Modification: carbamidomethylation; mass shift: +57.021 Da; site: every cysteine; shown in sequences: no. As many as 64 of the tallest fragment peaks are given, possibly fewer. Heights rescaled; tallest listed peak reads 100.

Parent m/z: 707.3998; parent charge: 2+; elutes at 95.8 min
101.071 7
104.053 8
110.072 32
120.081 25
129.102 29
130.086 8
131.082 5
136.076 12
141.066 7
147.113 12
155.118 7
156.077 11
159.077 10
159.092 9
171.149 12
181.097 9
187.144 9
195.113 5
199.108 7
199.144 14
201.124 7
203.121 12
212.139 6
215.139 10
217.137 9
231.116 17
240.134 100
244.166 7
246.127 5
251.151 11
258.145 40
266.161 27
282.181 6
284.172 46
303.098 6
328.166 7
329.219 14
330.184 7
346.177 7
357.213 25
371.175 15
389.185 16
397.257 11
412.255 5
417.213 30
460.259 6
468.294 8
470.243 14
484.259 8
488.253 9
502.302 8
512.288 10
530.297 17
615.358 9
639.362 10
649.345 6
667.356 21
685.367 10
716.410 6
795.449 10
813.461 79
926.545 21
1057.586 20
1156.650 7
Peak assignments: M immonium 104.053, H immonium 110.072, F immonium 120.081, y1-H2O+ 129.102, y1-NH3+ 130.086, a2+ 131.082, b2-H2O+ 141.066, y1+ 147.113, b2+ 159.077, internal VV-CO 171.149, internal PT-H2O 181.097, internal PT 199.108, internal VV 199.144, internal TV 201.124, internal VM-CO 203.121, internal VM 231.116, b3-H2O+ 240.134, internal LH 251.151, b3+ 258.145, y2-H2O+ 266.161, y2+ 284.172, internal PTF-H2O 328.166, a4+ 329.219, internal VVM 330.184, internal PTF 346.177, b4+ 357.213, y3+ 397.257, internal PTFA 417.213, a5+ 460.259, y4+ 468.294, b5-H2O+ 470.243, b5+ 488.253, internal PTFAL 530.297, y5+ 615.358, internal PTFALH 667.356, y6+ 716.410, y7-H2O+ 795.449, y7+ 813.461, y8+ 926.545, y9+ 1057.586, y10+ 1156.650
Ranking:
1. GTVVMIPTFALHK (99%)
Chemical formula: C66H108N16O16S
Precursor mass error: +0.0 ppm
Share of listed intensity explained: 80%
Cleavages seen: 11 of 12
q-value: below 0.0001
Source protein: Cytochrome P450 3A13 (Cyp3a13, Q64464)
Protein positions: 391-403
Species: Mus musculus
Measured neutral mass: 1412.785 Da
Order not fixed by the main ion series: G1-T2

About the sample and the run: The specimen is from Mus musculus. Sample details: fraction: SAX fraction pH 11. Digested with trypsin. Peptides were fragmented with HCD.